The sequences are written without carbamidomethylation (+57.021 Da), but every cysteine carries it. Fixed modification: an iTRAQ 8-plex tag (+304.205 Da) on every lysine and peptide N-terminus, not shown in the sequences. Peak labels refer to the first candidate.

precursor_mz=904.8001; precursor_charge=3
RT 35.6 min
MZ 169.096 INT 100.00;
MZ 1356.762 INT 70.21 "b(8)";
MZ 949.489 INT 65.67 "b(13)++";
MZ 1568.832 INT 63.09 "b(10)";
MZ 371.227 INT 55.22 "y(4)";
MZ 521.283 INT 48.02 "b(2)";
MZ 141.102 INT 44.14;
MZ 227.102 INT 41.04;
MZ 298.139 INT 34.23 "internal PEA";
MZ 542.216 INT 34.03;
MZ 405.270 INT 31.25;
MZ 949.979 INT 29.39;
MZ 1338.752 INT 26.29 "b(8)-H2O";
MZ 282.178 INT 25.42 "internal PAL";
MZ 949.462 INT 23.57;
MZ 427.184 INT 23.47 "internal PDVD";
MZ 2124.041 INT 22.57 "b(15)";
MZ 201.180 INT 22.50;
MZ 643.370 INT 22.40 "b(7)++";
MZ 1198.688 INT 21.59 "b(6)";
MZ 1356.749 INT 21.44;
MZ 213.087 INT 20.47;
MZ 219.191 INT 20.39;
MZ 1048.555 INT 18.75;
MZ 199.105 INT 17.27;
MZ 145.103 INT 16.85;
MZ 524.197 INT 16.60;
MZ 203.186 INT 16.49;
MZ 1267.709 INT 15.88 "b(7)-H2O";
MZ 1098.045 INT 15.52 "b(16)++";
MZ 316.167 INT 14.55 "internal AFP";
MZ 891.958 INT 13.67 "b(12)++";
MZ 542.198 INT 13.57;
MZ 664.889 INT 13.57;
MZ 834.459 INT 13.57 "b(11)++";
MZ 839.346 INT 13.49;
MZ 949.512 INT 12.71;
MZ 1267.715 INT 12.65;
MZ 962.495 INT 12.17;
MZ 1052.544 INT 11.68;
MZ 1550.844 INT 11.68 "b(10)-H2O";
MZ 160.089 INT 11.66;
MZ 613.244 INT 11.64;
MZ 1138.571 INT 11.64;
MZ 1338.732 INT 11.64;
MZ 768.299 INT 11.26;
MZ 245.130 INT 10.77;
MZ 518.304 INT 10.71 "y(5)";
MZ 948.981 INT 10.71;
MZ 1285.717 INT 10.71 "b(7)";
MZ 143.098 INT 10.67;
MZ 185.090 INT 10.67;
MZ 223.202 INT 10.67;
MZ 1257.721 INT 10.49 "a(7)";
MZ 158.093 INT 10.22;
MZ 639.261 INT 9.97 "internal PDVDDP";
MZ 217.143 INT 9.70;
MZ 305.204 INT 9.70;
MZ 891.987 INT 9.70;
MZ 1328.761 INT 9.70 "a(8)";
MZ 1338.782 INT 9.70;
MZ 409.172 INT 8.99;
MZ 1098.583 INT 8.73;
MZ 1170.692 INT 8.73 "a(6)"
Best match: TDKSSASAPDVDDPEAFPALA
Confidence: 99%
Could also be: none
Monoisotopic mass: 2711.3751 Da | Error: +1.2 ppm | Backbone bonds with an ion: 11 of 20 | From protein: SERPINE1 mRNA-binding protein 1 (Serbp1, Q9CY58) | Species: Mus musculus

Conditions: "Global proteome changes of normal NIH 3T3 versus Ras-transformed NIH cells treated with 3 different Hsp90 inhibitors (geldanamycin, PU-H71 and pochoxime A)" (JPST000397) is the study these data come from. Derived from Mus musculus. Conditions of this sample: material: cultured fibroblast cells; time: 24 h treatment; medium: DMEM with 10% fetal bovine serum; mixed in run: normal NIH-3T3 and Ras-transformed NIH-3T3 cells treated with vehicle (DMSO), geldanamycin, PU-H71 or pochoxime A. The proteins had been digested by trypsin. The instrument used was TripleTOF 5600.